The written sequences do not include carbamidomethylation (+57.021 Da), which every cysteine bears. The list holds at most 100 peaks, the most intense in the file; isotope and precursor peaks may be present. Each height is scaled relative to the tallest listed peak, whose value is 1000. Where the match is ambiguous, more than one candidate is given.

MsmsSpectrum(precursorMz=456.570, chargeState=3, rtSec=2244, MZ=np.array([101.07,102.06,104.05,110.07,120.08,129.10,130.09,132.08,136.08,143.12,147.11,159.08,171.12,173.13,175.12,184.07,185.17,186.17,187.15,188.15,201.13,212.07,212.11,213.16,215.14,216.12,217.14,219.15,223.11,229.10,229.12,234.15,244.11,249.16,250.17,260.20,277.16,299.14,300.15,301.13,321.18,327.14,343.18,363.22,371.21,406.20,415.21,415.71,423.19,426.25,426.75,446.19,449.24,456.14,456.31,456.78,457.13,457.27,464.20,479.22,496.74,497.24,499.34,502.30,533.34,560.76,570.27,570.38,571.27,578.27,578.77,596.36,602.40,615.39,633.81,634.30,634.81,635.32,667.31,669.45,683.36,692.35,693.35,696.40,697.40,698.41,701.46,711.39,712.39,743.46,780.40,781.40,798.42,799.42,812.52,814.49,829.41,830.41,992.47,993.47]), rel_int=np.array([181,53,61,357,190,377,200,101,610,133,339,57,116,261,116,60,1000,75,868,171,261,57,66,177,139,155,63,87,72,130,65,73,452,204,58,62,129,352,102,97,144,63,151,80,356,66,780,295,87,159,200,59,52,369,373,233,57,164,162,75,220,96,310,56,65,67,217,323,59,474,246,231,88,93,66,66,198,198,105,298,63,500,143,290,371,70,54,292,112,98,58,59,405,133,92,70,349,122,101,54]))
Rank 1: VIYYHGWQSSK
Probability correct: 99%
PTMs: none | Formula: C65H90N16O17 | Theoretical neutral mass: 1366.6670 Da | Explained intensity: 41% | Cleavages seen: 10 of 10 | Cleavage: one end was not made by the enzyme | Order taken from the database: none
Ions assigned:
ion	m/z
imm Q	101.07
imm H	110.07
y1-H2O	129.10
y1-NH3	130.09
imm Y	136.08
y1	147.11
a2	185.17
a2 M+1	186.17
b2	213.16
y4-H2O^2	216.12
y2	234.15
y3	321.18
y7-H2O^2	406.20
y7^2	415.21
y7^2 M+1	415.71
y4	449.24
internal-YYH	464.20
y8^2	496.74
y8^2 M+1	497.24
y9^2	578.27
y9^2 M+1	578.77
y10^2	634.81
y5	635.32
y6	692.35
y6 M+1	693.35
y7	829.41
y7 M+1	830.41
y8	992.47
y8 M+1	993.47

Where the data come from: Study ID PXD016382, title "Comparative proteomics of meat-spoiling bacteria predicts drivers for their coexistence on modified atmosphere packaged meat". Sample details: material: bacterial cells; medium: meat simulation medium; time: exponential growth phase. The digesting enzyme was trypsin. Mass spectrometer Q Exactive HF-X, fragmentation HCD.